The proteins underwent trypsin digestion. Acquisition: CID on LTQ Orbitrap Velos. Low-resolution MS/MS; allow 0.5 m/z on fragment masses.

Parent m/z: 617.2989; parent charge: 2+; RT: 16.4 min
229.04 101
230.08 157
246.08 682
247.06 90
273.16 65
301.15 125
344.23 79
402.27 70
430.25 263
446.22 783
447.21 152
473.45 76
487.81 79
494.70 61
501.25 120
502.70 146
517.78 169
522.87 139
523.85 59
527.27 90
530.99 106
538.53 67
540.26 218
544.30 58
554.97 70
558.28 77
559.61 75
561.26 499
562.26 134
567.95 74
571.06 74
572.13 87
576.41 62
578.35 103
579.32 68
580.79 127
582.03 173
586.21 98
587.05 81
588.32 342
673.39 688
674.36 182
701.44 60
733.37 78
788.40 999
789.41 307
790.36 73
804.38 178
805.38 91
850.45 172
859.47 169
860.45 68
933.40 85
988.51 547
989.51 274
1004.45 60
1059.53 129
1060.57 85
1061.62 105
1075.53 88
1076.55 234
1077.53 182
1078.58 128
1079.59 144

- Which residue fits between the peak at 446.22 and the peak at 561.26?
  The step is 115.04; aspartate (D) has residue mass 115.03 and matches it.

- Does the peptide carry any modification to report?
  Yes, this peptide carries a TMT 6/10/11-plex tag on the N-terminus.

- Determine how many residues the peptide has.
  It has 10 residues.

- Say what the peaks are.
  246.08 y2 | 446.22 y4 | 561.26 y5 | 733.37 y7 | 804.38 y8 | 933.40 y9 | 301.15 b1 | 430.25 b2 | 501.25 b3 | 558.28 b4 | 673.39 b5 | 788.40 b6 | 859.47 b7 | 988.51 b8 | 1059.53 b9 | 544.30 y5-NH3 | 540.26 b4-H2O | 273.16 a1 | 402.27 a2 | 473.45 a3 | 447.21 y4+i | 562.26 y5+i | 674.36 b5+i | 789.41 b6+i | 805.38 y8+i | 860.45 b7+i | 989.51 b8+i | 1060.57 b9+i

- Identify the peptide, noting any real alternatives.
  (tmt)-AEAGDDAEAR
Confidence: 99%
Could also be: none close

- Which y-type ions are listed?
  y2, y4, y5, y7, y8 and y9.